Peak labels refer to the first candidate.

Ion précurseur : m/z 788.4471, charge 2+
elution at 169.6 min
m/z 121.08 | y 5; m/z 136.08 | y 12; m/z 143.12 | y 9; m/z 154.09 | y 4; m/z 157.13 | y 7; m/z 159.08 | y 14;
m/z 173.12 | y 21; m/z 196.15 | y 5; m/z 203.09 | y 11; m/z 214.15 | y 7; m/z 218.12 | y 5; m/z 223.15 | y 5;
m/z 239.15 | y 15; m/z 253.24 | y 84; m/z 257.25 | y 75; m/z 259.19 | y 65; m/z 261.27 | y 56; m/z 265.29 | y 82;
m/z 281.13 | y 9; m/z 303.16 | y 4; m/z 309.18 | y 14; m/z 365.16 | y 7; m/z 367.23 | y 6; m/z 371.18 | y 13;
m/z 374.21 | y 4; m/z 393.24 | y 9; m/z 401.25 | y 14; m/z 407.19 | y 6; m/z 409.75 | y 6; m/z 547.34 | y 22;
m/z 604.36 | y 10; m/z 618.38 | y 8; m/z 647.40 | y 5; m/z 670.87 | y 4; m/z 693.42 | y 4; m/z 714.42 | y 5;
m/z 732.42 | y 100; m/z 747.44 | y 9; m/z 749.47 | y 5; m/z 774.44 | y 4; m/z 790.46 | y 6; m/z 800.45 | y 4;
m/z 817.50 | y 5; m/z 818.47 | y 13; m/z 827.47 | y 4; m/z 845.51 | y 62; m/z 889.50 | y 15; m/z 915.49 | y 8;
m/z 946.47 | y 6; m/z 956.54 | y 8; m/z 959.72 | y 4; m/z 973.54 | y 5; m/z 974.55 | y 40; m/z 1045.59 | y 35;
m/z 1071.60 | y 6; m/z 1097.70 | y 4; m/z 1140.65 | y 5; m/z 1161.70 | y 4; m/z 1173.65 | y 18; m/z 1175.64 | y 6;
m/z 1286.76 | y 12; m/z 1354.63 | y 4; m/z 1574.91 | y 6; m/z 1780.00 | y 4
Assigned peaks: 547.34 b2 +(+304.21)-EL; 604.36 b3 +G; 732.42 b4 +Q; 845.51 b5 +L; 974.55 b6 +E; 1045.59 b7 +A; 1173.65 b8 +Q; 956.54 b6-H2O
Sequence: (+304.21)-ELGQLEAQLASL
Confidence in the match: secure
Other possibilities: none close
Elemental formula: C63[13C]7H119N15[15N]2O23
Calculated mass: 1574.8840 Da
Observed mass: 1574.880 Da
Termini: one end was not made by the enzyme
Residues whose order the peaks leave open: E1-L2, L9-L12

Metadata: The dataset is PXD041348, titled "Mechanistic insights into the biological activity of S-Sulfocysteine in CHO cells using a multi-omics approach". Sample origin: Cricetulus griseus. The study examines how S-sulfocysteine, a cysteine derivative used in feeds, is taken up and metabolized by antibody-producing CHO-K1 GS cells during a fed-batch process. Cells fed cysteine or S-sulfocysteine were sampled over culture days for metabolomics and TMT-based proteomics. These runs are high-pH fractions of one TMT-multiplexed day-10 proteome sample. Sample conditions: run type: fraction series; strain: CHO-K1 GS; material: cells; extract: tryptic peptides, high pH reversed-phase fraction; fraction: fraction 2. The sample was digested using trypsin. Instrument used: timsTOF Pro.